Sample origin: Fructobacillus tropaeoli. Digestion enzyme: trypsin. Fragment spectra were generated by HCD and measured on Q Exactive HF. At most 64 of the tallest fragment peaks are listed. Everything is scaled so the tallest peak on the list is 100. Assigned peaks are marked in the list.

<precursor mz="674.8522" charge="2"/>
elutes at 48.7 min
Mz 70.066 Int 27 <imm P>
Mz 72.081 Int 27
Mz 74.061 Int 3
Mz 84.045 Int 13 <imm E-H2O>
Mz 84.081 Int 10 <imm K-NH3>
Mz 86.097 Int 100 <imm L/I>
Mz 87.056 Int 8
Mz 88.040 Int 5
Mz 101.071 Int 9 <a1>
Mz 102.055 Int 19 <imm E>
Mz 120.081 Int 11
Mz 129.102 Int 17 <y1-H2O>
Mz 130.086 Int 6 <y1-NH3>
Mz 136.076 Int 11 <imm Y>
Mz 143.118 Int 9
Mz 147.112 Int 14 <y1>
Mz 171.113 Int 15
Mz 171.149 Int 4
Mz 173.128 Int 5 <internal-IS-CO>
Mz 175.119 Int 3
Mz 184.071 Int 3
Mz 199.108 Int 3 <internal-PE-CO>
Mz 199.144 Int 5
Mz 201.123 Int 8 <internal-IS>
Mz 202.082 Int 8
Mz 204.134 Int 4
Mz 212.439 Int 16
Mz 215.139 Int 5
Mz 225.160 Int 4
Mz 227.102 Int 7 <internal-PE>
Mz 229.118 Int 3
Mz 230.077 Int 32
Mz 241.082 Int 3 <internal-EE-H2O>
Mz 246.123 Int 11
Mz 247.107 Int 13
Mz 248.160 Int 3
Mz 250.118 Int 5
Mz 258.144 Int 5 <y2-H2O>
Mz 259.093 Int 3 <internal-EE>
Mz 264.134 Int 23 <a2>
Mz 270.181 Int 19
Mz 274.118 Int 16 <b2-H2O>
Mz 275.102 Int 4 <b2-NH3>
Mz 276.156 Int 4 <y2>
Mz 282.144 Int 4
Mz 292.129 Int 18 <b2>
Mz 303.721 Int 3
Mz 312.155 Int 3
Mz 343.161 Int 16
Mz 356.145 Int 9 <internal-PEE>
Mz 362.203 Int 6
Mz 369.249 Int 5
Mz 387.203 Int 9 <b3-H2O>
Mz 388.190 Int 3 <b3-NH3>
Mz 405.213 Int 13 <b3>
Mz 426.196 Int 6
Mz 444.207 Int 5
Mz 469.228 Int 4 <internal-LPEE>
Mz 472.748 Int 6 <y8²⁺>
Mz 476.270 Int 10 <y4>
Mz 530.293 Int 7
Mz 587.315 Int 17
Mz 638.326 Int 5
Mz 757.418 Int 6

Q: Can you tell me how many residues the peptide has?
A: The peptide is 11 residues long.

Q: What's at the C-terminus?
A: Lysine, symbol K.

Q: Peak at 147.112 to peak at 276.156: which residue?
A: Peak-to-peak difference 129.044; matches glutamate (E), residue mass 129.043.

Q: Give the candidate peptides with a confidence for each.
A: QYLPEEISLEK (prob. 0.99)